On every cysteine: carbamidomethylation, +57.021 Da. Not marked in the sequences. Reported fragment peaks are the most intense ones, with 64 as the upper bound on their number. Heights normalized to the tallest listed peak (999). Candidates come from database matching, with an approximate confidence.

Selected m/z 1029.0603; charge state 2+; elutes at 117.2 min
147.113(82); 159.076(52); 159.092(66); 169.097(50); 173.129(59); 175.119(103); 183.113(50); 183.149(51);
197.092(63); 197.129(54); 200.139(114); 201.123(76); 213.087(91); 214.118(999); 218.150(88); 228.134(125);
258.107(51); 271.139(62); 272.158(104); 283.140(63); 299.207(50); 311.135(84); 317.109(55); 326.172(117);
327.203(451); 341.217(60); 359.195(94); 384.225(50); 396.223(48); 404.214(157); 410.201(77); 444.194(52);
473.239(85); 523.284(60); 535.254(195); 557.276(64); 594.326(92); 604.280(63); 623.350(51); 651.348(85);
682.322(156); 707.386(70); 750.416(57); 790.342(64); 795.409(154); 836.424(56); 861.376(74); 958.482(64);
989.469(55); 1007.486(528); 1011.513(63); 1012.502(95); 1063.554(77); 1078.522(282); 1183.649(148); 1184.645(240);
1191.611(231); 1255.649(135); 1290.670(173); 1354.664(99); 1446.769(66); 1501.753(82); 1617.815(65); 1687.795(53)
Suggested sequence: VNIIGNGVVLAPDLFMGEAK (0.99)
Modifications: none
Molecular formula: C93H153N23O27S
Calculated monoisotopic mass: 2056.1027 Da
Precursor error: +1.6 ppm
Explained intensity: 65%
Bonds covered: 13 of 19
Precursor neutral mass: 2056.106 Da
Residues the ladder does not order: V1-N2, I4-N6, G7-V8, P12-D13, G17-E18
Peaks accounted for: y1 +K at 147.113; y2 +A at 218.150; y4 +GE at 404.214; y5 +M at 535.254; y6 +F at 682.322; y7 +L at 795.409; y9 +PD at 1007.486; y10 +A at 1078.522; y11 +L at 1191.611; y12 +V at 1290.670; y14 +GV at 1446.769; b2 +VN at 214.118; b3 +I at 327.203; y2-H2O at 200.139; y2-NH3 at 201.123; y9-H2O at 989.469; b2-NH3 at 197.092; b6-NH3 at 594.326; b7-NH3 at 651.348; b8-NH3 at 750.416; a3 at 299.207; int AP at 169.097; int PD at 213.087; int NI at 228.134; int GEA at 258.107; int NGV at 271.139; int PDL at 326.172; int NII at 341.217; int PDLF at 473.239; int PDLFM at 604.280
Apparently also in the isolation window: SALVDAFYQNLEFGTGGLR, charge 2, m/z 1029.52; its peaks: b2 at 159.076; y1 at 175.119; b3 at 272.158; y7 at 707.386; y8 at 836.424; y10 at 1063.554

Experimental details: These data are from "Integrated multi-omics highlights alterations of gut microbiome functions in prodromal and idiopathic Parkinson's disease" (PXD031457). Sample conditions: organism: human gut metagenome; material: feces. Enzyme: trypsin. Measurements were performed with Q Exactive HF as the instrument.